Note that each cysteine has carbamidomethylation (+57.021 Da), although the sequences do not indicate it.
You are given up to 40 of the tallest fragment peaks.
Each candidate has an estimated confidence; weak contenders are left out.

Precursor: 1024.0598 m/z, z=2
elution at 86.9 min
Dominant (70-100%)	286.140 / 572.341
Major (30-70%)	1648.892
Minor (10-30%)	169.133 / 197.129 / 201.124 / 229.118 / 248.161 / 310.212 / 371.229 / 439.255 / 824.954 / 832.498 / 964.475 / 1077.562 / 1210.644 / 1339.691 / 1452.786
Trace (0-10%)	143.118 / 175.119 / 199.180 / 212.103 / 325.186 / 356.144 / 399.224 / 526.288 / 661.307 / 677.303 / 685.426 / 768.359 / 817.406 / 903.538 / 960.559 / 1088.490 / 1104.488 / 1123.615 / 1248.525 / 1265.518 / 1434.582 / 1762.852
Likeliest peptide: DLGIPVLESYQFIPNITK [secure]
PTMs: none
Formula: C96H151N21O28
Precursor error: +0.6 ppm
Intensity explained: 78%
Cleavages seen: 12 of 17
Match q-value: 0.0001
Protein match: Uncharacterized protein (PSYICH_LOCUS366, A0A9P0G6K5)
Taxon: Psylliodes chrysocephalus
Measured neutral mass: 2046.105 Da
Labelled peaks: {"internal PV-CO": 169.133, "internal PV": 197.129, "a2": 201.124, "internal PN": 212.103, "b2": 229.118, "y2": 248.161, "b3": 286.140, "internal IPV": 310.212, "internal IPN": 325.186, "a4": 371.229, "b4": 399.224, "internal PVLE": 439.255, "internal PVLES": 526.288, "y5": 572.341, "y6": 685.426, "y14^2": 824.954, "y7": 832.498, "y8": 960.559, "y9": 1123.615, "y10": 1210.644, "y11": 1339.691, "y12": 1452.786, "y14": 1648.892}

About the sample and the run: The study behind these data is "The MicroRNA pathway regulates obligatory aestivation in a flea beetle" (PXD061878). The specimen is from Psylliodes chrysocephalus. The sample: material: whole body, adult females (pool of 4). Protease used: trypsin. Spectra from Q Exactive, fragmentation method HCD.